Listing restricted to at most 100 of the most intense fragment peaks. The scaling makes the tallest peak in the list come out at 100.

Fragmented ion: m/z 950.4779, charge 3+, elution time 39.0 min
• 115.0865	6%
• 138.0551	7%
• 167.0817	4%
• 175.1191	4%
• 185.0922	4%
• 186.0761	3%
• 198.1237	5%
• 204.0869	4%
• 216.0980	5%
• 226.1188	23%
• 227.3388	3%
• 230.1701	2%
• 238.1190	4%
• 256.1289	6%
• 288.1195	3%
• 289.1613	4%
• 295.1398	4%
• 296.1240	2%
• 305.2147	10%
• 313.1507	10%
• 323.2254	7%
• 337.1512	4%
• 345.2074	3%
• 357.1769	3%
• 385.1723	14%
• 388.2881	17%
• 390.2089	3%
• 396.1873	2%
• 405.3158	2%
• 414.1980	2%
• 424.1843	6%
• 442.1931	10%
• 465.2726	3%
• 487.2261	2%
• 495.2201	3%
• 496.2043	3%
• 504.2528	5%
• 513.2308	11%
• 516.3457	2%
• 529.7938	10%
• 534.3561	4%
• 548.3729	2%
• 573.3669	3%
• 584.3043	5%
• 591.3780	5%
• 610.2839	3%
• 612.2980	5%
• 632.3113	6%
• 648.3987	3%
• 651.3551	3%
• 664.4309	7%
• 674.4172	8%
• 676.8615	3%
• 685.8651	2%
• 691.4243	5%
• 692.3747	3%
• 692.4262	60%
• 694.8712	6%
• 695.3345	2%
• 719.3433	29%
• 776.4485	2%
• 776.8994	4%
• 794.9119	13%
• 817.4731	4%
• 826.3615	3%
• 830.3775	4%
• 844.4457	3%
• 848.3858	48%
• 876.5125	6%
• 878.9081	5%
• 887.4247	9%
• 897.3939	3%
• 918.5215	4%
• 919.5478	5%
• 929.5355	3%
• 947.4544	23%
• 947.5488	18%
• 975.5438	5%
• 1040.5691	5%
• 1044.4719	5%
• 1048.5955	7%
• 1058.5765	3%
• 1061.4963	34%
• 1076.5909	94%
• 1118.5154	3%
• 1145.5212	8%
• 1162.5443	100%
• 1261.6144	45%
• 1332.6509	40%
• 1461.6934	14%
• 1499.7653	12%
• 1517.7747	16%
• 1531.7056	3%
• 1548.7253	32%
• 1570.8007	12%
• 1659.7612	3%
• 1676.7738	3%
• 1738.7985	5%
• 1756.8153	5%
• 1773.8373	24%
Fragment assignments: 175.1191 (y1 +R), 289.1613 (y2 +N), 390.2089 (y3 +T), 504.2528 (y4 +N), 632.3113 (y5 +Q), 719.3433 (y6 +S), 848.3858 (y7 +E), 947.4544 (y8 +V), 1061.4963 (y9 +N), 1162.5443 (y10 +T), 1261.6144 (y11 +V), 1332.6509 (y12 +A), 1461.6934 (y13 +E), 1548.7253 (y14 +S), 1676.7738 (y15 +Q), 1773.8373 (y16 +P), 887.4247 (y16(2+)), 692.4262 (b4), 876.5125 (b6 +PS), 947.5488 (b7 +A), 1076.5909 (b8 +E), 651.3551 (b10(2+) +PQ), 694.8712 (b11(2+) +S), 1517.7747 (b12 +E), 794.9119 (b13(2+) +A), 844.4457 (b14(2+) +V), 487.2261 (y4-NH3), 830.3775 (y7-H2O), 1044.4719 (y9-NH3), 1145.5212 (y10-NH3), 1531.7056 (y14-NH3), 1659.7612 (y15-NH3), 1756.8153 (y16-NH3), 878.9081 (y16-NH3(2+)), 674.4172 (b4-H2O), 929.5355 (b7-H2O), 465.2726 (b7-H2O(2+)), 1058.5765 (b8-H2O), 529.7938 (b8-H2O(2+)), 685.8651 (b11-H2O(2+)), 1499.7653 (b12-H2O), 1570.8007 (b13-H2O), 664.4309 (a4), 919.5478 (a7), 1048.5955 (a8), 167.0817 (int PS-H2O), 185.0922 (int PS), 198.1237 (int PQ-CO), 216.0980 (int QS), 226.1188 (int PQ), 238.1190 (int PSA-H2O), 256.1289 (int PSA), 288.1195 (int SAE), 295.1398 (int PQS-H2O), 313.1507 (int PQS), 385.1723 (int PSAE), 442.1931 (int EPQS), 513.2308 (int PQSEA), 516.3457 (int TK(+304.21)-H2O), 534.3561 (int TK(+304.21)), 573.3669 (int GTK(+304.21)-H2O), 591.3780 (int GTK(+304.21)), 610.2839 (int PSAEPQ), 612.2980 (int PQSEAV), 305.2147 (whole tag)
Peptide call: TGTK(+304.21)PSAEPQSEAVTNVESQNTNR 85% / TGK(+304.21)TPSAEPQSEAVTNVESQNTNR 10%
Mods: a TMTpro tag on K4
Chemical formula: C110[13C]7H194N34[15N]2O46
Calculated mass: 2848.4123 Da
Mass error: -0.2 ppm
Explained intensity: 86%
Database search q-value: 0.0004
Protein: Leucine-rich repeat and fibronectin type-III domain-containing protein 5 (Lrfn5, D4A1J9)
Protein positions: 647-670
Organism: Rattus norvegicus
Precursor neutral mass: 2848.412 Da
Residues the ladder does not order: T1-K4, P5-S6

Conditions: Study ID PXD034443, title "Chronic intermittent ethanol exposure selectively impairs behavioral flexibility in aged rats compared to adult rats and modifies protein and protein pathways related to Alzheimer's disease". Taxonomy: Rattus norvegicus. Conditions of this sample: material: hippocampus; time: young adult (8 weeks old at start); tmt mix: ethanol gavage and water gavage rats; fraction: 7. Digest: trypsin. For these measurements the instrument was Q Exactive HF.